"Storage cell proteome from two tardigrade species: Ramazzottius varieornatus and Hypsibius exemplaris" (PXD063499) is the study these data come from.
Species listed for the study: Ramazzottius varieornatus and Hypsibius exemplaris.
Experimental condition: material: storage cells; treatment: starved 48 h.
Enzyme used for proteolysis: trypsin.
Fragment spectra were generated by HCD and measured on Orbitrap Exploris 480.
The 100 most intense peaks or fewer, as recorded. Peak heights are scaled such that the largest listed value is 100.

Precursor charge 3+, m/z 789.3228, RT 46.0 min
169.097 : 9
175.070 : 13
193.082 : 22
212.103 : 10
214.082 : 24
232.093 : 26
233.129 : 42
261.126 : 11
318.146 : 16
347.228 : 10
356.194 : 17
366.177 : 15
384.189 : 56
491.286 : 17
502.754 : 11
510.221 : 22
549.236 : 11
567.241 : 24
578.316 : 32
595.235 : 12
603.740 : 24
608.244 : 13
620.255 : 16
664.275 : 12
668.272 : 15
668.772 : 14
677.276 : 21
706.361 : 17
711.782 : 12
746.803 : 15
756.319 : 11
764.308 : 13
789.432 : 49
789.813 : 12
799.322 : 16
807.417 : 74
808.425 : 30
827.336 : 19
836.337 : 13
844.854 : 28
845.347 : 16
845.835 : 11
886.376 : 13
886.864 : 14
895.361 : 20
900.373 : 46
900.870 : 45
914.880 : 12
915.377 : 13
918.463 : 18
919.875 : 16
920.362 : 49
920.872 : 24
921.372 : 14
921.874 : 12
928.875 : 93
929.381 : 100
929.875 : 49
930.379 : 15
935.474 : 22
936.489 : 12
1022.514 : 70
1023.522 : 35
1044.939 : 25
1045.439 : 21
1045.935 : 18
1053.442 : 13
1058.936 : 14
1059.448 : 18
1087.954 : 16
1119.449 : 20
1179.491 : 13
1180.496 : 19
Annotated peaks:
  193.08 y2 +SS
  510.22 y5 +PYG
  567.24 y6 +G
  232.09 b3 +SGS
  895.36 b8
  1119.45 b10 +SH
  603.74 b11++ +S
  677.28 b12++ +F
  764.31 b14++ +SS
  836.34 b16++ +SG
  900.37 b17++ +Q
  928.88 b18++ +G
  1058.94 b20++ +PY
  175.07 y2-H2O
  549.24 y6-H2O
  214.08 b3-H2O
  595.24 b11-NH3++
  668.27 b12-H2O++
  711.78 b13-H2O++
  799.32 b15-NH3++
  827.34 b16-H2O++
  919.88 b18-H2O++
  920.36 b18-NH3++
  233.13 internal PY-CO
  261.13 internal PY
  318.15 internal GPY
  668.77 b12-H2O++ 13C
  900.87 b17++ 13C
  920.87 b18-NH3++ 13C
  921.37 b18-NH3++ 13C2
  921.87 b18-NH3++ 13C3
  929.38 b18++ 13C
  929.88 b18++ 13C2
  930.38 b18++ 13C3
Candidate: SGSDYRNDSHSFSSSGQGPYGSS
Certainty: 99%
Mods: none | Molecular formula: C96H136N30O41 | Intensity explained: 52% | Protein: Tardigrade-unique protein with predicted mitochondria targeting peptide 3 (ATPM3, A0A0E3VIU6) | Precursor neutral mass: 2364.947 Da | Order not fixed by the main ion series: S1-S3, D4-D8, S9-H10, S15-G16, P19-Y20